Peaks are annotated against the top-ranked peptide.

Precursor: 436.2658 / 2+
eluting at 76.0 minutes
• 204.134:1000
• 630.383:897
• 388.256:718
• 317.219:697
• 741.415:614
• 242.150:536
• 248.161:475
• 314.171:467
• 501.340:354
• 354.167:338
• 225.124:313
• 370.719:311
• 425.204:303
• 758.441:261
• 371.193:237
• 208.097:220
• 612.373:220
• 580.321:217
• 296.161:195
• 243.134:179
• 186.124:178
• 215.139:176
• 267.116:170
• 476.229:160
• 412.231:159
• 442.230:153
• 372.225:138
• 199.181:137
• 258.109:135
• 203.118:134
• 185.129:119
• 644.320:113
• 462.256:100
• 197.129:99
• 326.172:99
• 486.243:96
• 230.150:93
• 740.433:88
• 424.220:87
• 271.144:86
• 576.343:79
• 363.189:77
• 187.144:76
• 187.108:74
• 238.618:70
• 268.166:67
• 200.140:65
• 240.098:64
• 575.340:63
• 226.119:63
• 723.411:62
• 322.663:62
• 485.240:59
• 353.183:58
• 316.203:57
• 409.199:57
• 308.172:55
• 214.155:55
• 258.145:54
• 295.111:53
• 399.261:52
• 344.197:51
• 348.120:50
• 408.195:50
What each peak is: 185.129 internal IA, 186.124 y2-H2O, 187.108 y2-NH3, 204.134 y2, 214.155 a2, 215.139 internal EI-CO, 225.124 b2-NH3, 240.098 internal QE-H2O, 242.150 b2, 243.134 internal EI, 258.109 internal QE, 296.161 internal EIA-H2O, 314.171 internal EIA, 317.219 y3, 353.183 b3-H2O, 354.167 b3-NH3, 370.719 y7-H2O^2+, 371.193 b3, 388.256 y4, 442.230 internal QEIA, 501.340 y5, 612.373 y6-H2O, 630.383 y6, 740.433 y7-H2O, 741.415 y7-NH3, 758.441 y7
Peptide call: LQEIALGK
Match confidence: 99%
Close rivals: none
Modifications: none
Explained intensity: 67%
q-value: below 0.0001
Source protein: DNA mismatch repair protein MutS (mutS, Q8KCC0)
Species: Chlorobaculum tepidum
Residues the ladder does not order: G7-K8
Looks chimeric with: M[Oxidation]FLVDTK [z=2] - 248.161 y2, 295.111 b2, 363.189 y3, 408.195 b3, 462.256 y4, 575.340 y5

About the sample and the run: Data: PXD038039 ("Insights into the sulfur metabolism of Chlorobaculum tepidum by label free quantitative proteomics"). Taxon: Chlorobaculum tepidum TLS. Sample conditions: material: whole cell lysate; time: 40 hours post incubation. Proteins were cut into peptides with trypsin. The method of fragmentation was HCD.